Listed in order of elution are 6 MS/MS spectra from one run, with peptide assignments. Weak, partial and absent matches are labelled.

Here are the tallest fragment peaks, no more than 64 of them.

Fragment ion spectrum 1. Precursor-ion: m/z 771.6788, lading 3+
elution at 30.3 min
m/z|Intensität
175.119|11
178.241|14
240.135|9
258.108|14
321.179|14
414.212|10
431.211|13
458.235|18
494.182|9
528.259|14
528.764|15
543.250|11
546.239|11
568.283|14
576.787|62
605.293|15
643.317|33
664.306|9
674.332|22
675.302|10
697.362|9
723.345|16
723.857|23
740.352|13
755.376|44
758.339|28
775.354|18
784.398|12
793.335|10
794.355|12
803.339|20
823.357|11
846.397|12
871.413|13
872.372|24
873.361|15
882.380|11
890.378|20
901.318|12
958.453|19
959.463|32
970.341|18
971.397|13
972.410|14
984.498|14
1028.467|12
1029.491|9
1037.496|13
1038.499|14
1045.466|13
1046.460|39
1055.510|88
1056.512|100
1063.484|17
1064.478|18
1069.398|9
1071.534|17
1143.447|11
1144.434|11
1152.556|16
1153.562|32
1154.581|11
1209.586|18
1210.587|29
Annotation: y3 +SSK 321.179 | y4 +H 458.235 | y6 +GQ 643.317 | y7 +D 758.339 | y8 +L 871.413 | y9 +S 958.453 | y10 +P 1055.510 | y10++ 528.259 | y11 +P 1152.556 | y11++ 576.787 | y12 +G 1209.586 | y12++ 605.293 | y5-H2O 568.283 | y10-H2O 1037.496 | y10-NH3 1038.499 | b7-NH3 901.318 | b8-H2O++ 494.182 | b10-H3PO4 1063.484 | b10-H2O 1143.447 | b10-NH3 1144.434 | y10++ isotope 528.764 | y10 isotope 1056.512 | b10-H3PO4 isotope 1064.478
Ranking:
1. QLS(ph)HDQESVGPPSLDGQHSSK 70%
2. QLSHDQES(ph)VGPPSLDGQHSSK 20%
From protein: Rho GTPase-activating protein 21 (Arhgap21, Q6DFV3) | Residues: 849-869

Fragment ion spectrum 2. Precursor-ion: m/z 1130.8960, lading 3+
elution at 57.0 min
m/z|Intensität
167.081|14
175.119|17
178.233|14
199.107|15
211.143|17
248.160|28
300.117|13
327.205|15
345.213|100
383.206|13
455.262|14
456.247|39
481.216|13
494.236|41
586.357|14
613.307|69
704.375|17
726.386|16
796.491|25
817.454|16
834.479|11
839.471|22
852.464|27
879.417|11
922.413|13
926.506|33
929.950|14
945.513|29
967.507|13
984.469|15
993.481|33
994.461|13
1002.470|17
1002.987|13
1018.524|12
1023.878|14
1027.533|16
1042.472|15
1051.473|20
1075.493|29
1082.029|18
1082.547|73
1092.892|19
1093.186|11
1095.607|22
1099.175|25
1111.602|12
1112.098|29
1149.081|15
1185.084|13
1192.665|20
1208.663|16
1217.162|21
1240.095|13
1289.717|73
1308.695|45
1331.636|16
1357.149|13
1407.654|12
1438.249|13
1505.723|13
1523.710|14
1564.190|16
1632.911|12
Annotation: y2 +TK 248.160 | y3 +P 345.213 | y5 +LQ 586.357 | y7 +PL 796.491 | y11 1095.607 | y12 +P 1192.665 | y13 +P 1289.717 | b7 613.307 | b8 +L 726.386 | b9 +L 839.471 | b10 +S 926.506 | b21++ 1051.473 | b31++ 1523.710 | y3-H2O 327.205 | y4-H2O 455.262 | y4-NH3 456.247 | b12-H3PO4 1082.547 | b21-H3PO4++ 1002.470 | b21-H2O++ 1042.472 | int PT 199.107 | int PL 211.143 | int PPGGGQ 494.236
Ranking:
1. RGAAAADLLSSS(ph)PESQHGGTQPPGGGQPLLQPTK 55%
2. RGAAAADLLSS(ph)SPESQHGGTQPPGGGQPLLQPTK 30%
From protein: Tyrosine-protein phosphatase non-receptor type 23 (Ptpn23, Q6PB44) | Residues: 1168-1201

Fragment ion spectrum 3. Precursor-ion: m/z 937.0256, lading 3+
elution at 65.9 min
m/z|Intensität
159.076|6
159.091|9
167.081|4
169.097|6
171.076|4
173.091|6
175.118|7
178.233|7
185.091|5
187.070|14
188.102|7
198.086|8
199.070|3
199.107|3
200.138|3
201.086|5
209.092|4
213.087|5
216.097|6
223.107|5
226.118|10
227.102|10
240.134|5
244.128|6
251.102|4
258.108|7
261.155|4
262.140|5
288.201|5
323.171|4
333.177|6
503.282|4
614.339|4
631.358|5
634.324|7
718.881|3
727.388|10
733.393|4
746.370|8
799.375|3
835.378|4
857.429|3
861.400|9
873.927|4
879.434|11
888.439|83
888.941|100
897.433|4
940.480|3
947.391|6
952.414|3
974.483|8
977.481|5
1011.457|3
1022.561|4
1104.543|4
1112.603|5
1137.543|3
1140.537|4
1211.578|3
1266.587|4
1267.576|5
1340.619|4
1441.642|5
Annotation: y2 +NK 261.155 | y5 +RDV 631.358 | y6 +D 746.370 | y7 +D 861.400 | y8 +I 974.483 | y10 +YE 1266.587 | b2 +NT 216.097 | y2-NH3 244.128 | b2-H2O 198.086 | b2-NH3 199.070 | a2 188.102 | imm(W) 159.091
Ranking:
1. NTFT(ph)AWS(ph)EEDSDYEIDDRDVNK 40%
2. NTFT(ph)AWSEEDS(ph)DYEIDDRDVNK 30%
3. NTFTAWS(ph)EEDS(ph)DYEIDDRDVNK 15%
From protein: La-related protein 1 (Larp1, Q6ZQ58) | Residues: 598-619

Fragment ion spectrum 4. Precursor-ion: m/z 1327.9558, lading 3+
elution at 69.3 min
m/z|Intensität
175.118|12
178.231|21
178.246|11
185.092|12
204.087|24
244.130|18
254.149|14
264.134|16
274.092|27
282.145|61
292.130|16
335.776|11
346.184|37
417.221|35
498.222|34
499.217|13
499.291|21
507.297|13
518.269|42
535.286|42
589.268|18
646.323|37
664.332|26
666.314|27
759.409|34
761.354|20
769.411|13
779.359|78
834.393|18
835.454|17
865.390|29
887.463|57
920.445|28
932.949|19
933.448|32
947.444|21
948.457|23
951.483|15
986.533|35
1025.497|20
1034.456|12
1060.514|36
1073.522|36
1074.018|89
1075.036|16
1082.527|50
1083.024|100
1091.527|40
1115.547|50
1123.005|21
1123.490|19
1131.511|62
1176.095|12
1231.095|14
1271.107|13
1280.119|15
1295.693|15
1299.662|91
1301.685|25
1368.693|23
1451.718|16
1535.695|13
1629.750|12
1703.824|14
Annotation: y1 +R 175.118 | y4 +GGG 346.184 | y5 +A 417.221 | y6 +T 518.269 | y7 +Q 646.323 | y8 +L 759.409 | y9 +Q 887.463 | y10 +V 986.533 | y13 +PSE 1299.662 | y20++ 1034.456 | y22++ +PP 1131.511 | b2 +QY 292.130 | y14-H3PO4 1368.693 | y16-H3PO4 1629.750 | y22-H3PO4++ 1082.527 | y22-NH3++ 1123.005 | b5-NH3 589.268 | b15-NH3 1535.695 | a2 264.134 | int PGV 254.149 | int SPP 282.145 | int PGVED 498.222 | int PPSPGV 535.286 | y22-H3PO4++ isotope 1083.024
Ranking:
1. QYLNSPPSPGVEDPAPAPPSPGVC(cam)TS(ph)PSEVQLQTAGGGR 85%
From protein: Ankyrin repeat domain 34A (Ankrd34a, B2RW11) | Residues: 158-196

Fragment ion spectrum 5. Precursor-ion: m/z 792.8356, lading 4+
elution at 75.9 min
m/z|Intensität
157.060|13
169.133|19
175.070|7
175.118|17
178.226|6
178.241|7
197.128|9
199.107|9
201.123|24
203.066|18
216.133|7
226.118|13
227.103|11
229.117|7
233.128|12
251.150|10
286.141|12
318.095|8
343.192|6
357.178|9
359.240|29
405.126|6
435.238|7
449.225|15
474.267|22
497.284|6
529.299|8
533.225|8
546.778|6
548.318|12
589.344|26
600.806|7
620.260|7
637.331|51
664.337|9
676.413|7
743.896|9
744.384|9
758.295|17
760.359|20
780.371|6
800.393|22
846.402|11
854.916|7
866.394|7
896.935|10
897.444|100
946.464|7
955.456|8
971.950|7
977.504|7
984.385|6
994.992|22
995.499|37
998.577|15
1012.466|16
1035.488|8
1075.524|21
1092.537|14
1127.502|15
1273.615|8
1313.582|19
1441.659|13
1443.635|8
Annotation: y1 +R 175.118 | y3 +IA 359.240 | y4 +D 474.267 | y5 +Y 637.331 | y6 +Y 800.393 | y7 +P 897.444 | y7++ 449.225 | y8 +D 1012.466 | y9 +D 1127.502 | y10 +W 1313.582 | y11 +K 1441.659 | y13++ +HL 846.402 | y14++ +T 896.935 | y15++ +V 946.464 | y16++ +P 994.992 | b2 +SD 203.066 | b3 +D 318.095 | b4 +S 405.126 | b5 +K 533.225 | b6 +S 620.260 | a2 175.070 | int PV-CO 169.133 | int PV 197.128 | int PE-CO 199.107 | int VT 201.123 | int SK 216.133 | int PE 227.103 | int DI 229.117 | int HL 251.150 | int PVTHL 548.318 | int PVTHLK 676.413 | y16++ isotope 995.499
Ranking:
1. SDDSKSS(ph)S(ph)PEPVTHLKWDDPYYDIAR 60%
2. SDDSKS(ph)SS(ph)PEPVTHLKWDDPYYDIAR 30%
3. SDDSKS(ph)S(ph)SPEPVTHLKWDDPYYDIAR 5%
From protein: Rho GTPase-activating protein 1 (Arhgap1, Q5FWK3) | Residues: 44-69

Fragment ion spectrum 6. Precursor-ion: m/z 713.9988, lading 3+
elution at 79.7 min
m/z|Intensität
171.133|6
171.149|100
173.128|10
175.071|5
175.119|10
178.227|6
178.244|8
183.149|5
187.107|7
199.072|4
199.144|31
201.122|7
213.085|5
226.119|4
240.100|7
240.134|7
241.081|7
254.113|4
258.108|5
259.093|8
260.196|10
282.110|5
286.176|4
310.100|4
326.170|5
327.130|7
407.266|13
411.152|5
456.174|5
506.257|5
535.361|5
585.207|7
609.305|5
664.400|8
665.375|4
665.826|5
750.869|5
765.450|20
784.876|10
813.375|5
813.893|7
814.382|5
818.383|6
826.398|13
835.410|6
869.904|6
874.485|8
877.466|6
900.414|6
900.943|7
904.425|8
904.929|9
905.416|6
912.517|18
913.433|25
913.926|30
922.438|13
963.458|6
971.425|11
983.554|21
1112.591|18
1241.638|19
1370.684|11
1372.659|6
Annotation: y2 +LK 260.196 | y3 +F 407.266 | y4 +K 535.361 | y5 +E 664.400 | y6 +T 765.450 | y7 +F 912.517 | y8 +A 983.554 | y9 +E 1112.591 | y10 +E 1241.638 | y11 +E 1370.684 | y16++ 971.425 | b2 +VV 199.144 | b3 +S 286.176 | y13-H3PO4++ 784.876 | y16-H3PO4++ 922.438 | a2 171.149 | int SS 175.071 | int VS 187.107 | int EE-H2O 241.081 | int EE 259.093 | int FTEK 506.257
Ranking:
1. VVSSTS(ph)EEEEAFTEKFLK 90%
2. VVSST(ph)SEEEEAFTEKFLK 5%
From protein: Oxidation resistance protein 1 (Oxr1, Q4KMM3) | Residues: 199-216

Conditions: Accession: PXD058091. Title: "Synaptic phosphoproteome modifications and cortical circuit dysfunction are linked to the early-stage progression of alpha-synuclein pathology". The sample comes from Mus musculus. The sample: strain: C57; material: sensorimotor cortex homogenate; treatment: alpha-synuclein preformed fibrils; time: 3 months post-injection; extract: phosphopeptide enrichment (PolyMAC). Digestion enzyme: trypsin. Which instrument and fragmentation? Orbitrap Fusion Lumos and HCD.